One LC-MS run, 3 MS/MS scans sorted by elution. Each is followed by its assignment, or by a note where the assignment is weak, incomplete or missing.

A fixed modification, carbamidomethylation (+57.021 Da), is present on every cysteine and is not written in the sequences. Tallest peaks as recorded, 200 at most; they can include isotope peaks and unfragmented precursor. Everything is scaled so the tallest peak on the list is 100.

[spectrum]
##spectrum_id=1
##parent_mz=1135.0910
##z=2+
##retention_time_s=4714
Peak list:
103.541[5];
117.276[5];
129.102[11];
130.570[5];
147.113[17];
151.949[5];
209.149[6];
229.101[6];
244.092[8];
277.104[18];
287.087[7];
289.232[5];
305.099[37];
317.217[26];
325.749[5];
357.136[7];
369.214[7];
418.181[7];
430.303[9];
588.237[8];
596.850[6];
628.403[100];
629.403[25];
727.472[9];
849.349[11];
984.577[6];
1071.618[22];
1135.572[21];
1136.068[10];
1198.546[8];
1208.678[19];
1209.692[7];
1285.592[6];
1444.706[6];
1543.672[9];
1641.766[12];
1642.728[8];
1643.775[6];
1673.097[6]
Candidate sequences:
- [+26.0157]-MM[+15.9949]ITSQDVLHSWAVPTLGLK | 65%
- [+26.0157]-M[+15.9949]MITSQDVLHSWAVPTLGLK | 20%
Protein match: Cytochrome c oxidase subunit 2 (MT-CO2, P00403)
Species: Homo sapiens
What each peak is for the leading candidate: 129.10 is y1-H2O, 147.11 is y1, 244.09 is int(QD), 277.10 is a2, 287.09 is b2-H2O, 305.10 is b2, 317.22 is y3, 369.21 is int(AVPT), 418.18 is b3, 430.30 is y4, 628.40 is y6, 629.40 is y6 13C, 727.47 is y7, 849.35 is b7, 984.58 is y9, 1071.62 is y10, 1198.55 is b10, 1208.68 is y11, 1209.69 is y11 13C, 1285.59 is b11, 1641.77 is b14

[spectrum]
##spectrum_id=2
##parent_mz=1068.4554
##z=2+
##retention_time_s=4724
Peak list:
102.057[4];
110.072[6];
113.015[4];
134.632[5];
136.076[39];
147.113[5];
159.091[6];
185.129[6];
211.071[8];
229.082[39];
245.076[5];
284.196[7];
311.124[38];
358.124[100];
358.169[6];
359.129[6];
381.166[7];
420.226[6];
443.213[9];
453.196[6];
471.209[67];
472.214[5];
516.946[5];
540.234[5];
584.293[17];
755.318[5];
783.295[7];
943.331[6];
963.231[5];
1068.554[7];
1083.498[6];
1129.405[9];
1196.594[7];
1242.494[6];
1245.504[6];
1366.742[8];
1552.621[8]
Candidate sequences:
- [+42.0106]-ADELLCWEDSAGHWLYE | 40%
What each peak is: 102.06 is imm E, 110.07 is imm H, 136.08 is imm Y, 159.09 is imm W, 211.07 is b2-H2O, 229.08 is b2, 245.08 is int(DE), 311.12 is y2, 358.12 is b3, 359.13 is b3 13C, 381.17 is int(GHW), 443.21 is a4, 453.20 is b4-H2O, 471.21 is b4, 472.21 is b4 13C, 584.29 is b5, 1552.62 is y12

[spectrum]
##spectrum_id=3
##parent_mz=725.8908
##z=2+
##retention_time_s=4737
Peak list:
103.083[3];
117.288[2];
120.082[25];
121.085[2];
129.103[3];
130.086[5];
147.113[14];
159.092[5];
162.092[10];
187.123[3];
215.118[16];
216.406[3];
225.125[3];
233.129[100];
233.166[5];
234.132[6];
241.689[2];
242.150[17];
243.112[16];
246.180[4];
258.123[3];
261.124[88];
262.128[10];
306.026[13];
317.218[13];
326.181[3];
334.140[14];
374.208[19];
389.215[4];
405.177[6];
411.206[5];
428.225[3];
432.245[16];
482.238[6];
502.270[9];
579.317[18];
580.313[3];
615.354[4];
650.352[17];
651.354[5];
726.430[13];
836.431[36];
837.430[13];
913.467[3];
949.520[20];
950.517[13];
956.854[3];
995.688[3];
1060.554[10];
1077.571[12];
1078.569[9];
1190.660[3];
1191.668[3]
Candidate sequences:
- [+42.0106]-AFIQLWAFDAVK | 85%
Error: +1.0 ppm
Matched intensity: 84%
Cleavages seen: 10 of 11
Protein match: Protein AMBP (AMBP, P02760)
Species: Homo sapiens
What each peak is: 120.08 is imm F, 121.09 is imm F 13C, 129.10 is y1-H2O, 130.09 is y1-NH3, 147.11 is y1, 159.09 is imm W, 233.13 is a2, 234.13 is a2 13C, 242.15 is int(IQ), 243.11 is b2-H2O, 246.18 is y2, 258.12 is int(WA), 261.12 is b2, 262.13 is b2 13C, 317.22 is y3, 334.14 is int(AFD), 374.21 is b3, 405.18 is int(AFDA), 432.25 is y4, 502.27 is b4, 579.32 is y5, 615.35 is b5, 650.35 is y6, 651.35 is y6 13C, 836.43 is y7, 837.43 is y7 13C, 949.52 is y8, 950.52 is y8 13C, 1060.55 is y9-NH3, 1077.57 is y9, 1078.57 is y9 13C, 1190.66 is y10, 1191.67 is y10 13C

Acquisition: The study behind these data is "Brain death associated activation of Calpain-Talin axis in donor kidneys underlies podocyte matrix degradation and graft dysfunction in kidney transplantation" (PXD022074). Organism: Homo sapiens. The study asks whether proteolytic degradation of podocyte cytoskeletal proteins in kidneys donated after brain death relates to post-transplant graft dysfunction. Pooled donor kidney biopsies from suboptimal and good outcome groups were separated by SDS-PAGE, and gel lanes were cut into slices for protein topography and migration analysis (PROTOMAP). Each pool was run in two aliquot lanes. Sample details: run type: fraction series; material: kidney cortex biopsy, pooled; fraction: gel slice 21. The enzyme used for digestion was trypsin. Acquisition instrument: Q Exactive HF.